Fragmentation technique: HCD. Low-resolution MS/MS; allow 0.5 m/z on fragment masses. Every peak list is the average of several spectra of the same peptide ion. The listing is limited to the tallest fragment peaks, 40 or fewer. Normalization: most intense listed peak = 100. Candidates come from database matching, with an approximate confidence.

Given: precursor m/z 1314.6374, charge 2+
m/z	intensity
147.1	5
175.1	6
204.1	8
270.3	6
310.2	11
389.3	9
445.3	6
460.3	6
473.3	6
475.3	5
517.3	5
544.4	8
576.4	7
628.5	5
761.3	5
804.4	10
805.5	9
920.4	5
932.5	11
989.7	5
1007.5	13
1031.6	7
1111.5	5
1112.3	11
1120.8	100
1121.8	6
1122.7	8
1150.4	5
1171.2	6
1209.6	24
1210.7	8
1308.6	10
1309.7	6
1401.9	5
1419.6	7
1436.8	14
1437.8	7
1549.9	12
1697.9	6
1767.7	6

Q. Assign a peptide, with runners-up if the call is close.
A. STVTPPDYAFLQVSDSDTQTQSIK (confidence 99%)

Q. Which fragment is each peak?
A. 147.1 (y1) | 270.3 (b3-H2O) | 389.3 (b4) | 475.3 (y4) | 576.4 (y5) | 920.4 (y8) | 932.5 (b9) | 989.7 (y9-H2O) | 1007.5 (y9) | 1111.5 (y20-H2O++) | 1120.8 (y20++) | 1122.7 (y10) | 1171.2 (y21++) | 1209.6 (y11) | 1210.7 (y11 M+1) | 1308.6 (y12) | 1309.7 (y12 M+1) | 1401.9 (b13-H2O) | 1436.8 (y13) | 1437.8 (y13 M+1) | 1549.9 (y14) | 1767.7 (y16)

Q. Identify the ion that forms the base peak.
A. m/z 1120.8: y20++, the last 20 residues (PPDYAFLQVSDSDTQTQSIK), charge 2+.